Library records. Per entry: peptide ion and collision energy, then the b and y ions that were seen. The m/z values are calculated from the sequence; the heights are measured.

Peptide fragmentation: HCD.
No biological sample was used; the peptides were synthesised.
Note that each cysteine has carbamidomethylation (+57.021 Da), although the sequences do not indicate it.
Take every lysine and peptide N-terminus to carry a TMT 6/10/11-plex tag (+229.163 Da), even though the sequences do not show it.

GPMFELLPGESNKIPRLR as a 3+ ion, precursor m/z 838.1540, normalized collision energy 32
m/z=175.119, I=57 [y1]
m/z=287.192, I=57 [b1]
m/z=288.203, I=12 [y2]
m/z=506.353, I=11 [y6^2+]
m/z=515.285, I=21 [b3]
m/z=541.357, I=28 [y4]
m/z=606.891, I=72 [y8^2+]
m/z=654.441, I=9 [y5]
m/z=662.353, I=22 [b4]
m/z=748.449, I=100 [y11^2+]
m/z=791.396, I=76 [b5]
m/z=804.991, I=17 [y12^2+]
m/z=861.533, I=43 [y13^2+]
m/z=904.480, I=46 [b6]
m/z=926.054, I=14 [y14^2+]
m/z=930.010, I=22 [b13^2+]
m/z=986.553, I=20 [b14^2+]
m/z=999.589, I=14 [y15^2+]
m/z=1017.564, I=44 [b7]
m/z=1113.635, I=49 [y17^2+]
m/z=1114.617, I=12 [b8]
m/z=1169.672, I=33 [b17^2+]
m/z=1171.638, I=8 [b9]
m/z=1300.681, I=13 [b10]
m/z=1495.891, I=10 [y11]

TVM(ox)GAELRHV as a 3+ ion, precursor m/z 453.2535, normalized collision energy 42
m/z=118.086, I=4 [y1]
m/z=255.145, I=23 [y2]
m/z=262.669, I=3 [y4^2+]
m/z=331.218, I=63 [b1]
m/z=362.709, I=1 [y6^2+]
m/z=391.219, I=1 [y7^2+]
m/z=411.246, I=9 [y3]
m/z=430.286, I=100 [b2]
m/z=524.330, I=23 [y4]
m/z=552.308, I=1 [b8^2+]
m/z=577.322, I=6 [b3]
m/z=634.343, I=14 [b4]
m/z=653.373, I=20 [y5]
m/z=705.380, I=1 [b5]
m/z=724.410, I=6 [y6]
m/z=781.432, I=10 [y7]
m/z=834.423, I=1 [b6]

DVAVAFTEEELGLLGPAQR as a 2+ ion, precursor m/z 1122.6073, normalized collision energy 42
m/z=175.119, I=18 [y1]
m/z=303.178, I=3 [y2]
m/z=345.197, I=100 [b1]
m/z=444.266, I=57 [b2]
m/z=471.267, I=8 [y4]
m/z=515.303, I=92 [b3]
m/z=528.289, I=14 [y5]
m/z=614.371, I=44 [b4]
m/z=641.373, I=6 [y6]
m/z=685.408, I=31 [b5]
m/z=754.457, I=4 [y7]
m/z=811.478, I=7 [y8]
m/z=832.477, I=10 [b6]
m/z=924.562, I=12 [y9]
m/z=933.524, I=4 [b7]
m/z=1053.605, I=6 [y10]
m/z=1062.567, I=4 [b8]
m/z=1182.648, I=6 [y11]
m/z=1191.609, I=3 [b9]
m/z=1311.690, I=3 [y12]
m/z=1320.652, I=3 [b10]
m/z=1412.738, I=4 [y13]
m/z=1559.806, I=4 [y14]
m/z=1630.844, I=4 [y15]
m/z=1729.912, I=2 [y16]

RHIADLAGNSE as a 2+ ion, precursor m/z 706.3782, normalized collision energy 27
m/z=148.060, I=6 [y1]
m/z=235.092, I=13 [y2]
m/z=386.271, I=8 [b1]
m/z=406.157, I=6 [y4]
m/z=411.743, I=89 [b5^2+]
m/z=468.285, I=26 [b6^2+]
m/z=477.194, I=13 [y5]
m/z=503.803, I=57 [b7^2+]
m/z=523.330, I=8 [b2]
m/z=532.314, I=27 [b8^2+]
m/z=589.336, I=65 [b9^2+]
m/z=590.278, I=44 [y6]
m/z=632.852, I=58 [b10^2+]
m/z=636.414, I=11 [b3]
m/z=822.478, I=100 [b5]
m/z=935.562, I=16 [b6]
m/z=1006.600, I=16 [b7]
m/z=1026.485, I=13 [y10]
m/z=1063.621, I=12 [b8]
m/z=1177.664, I=16 [b9]